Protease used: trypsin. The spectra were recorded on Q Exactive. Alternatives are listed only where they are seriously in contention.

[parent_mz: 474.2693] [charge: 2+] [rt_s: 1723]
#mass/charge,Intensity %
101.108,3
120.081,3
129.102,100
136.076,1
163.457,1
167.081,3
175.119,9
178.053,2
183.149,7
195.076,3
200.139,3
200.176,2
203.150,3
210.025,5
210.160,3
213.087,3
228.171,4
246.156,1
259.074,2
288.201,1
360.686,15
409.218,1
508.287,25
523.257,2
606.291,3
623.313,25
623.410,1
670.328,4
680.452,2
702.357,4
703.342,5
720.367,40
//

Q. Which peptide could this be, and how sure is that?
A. KVPN[Deamidated]GYLR
ID confidence: 99%

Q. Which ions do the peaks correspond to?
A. 175.119 (y1+); 288.201 (y2+); 508.287 (y4+); 623.313 (y5+); 720.367 (y6+); 360.686 (y6++); 228.171 (b2+); 606.291 (y5-NH3+); 703.342 (y6-NH3+); 210.160 (b2-H2O+); 101.108 (a1+); 200.176 (a2+); 213.087 (internal PN[Deamidated]); 136.076 (imm(Y))

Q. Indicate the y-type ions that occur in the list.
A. y1, y2, y4, y5 and y6.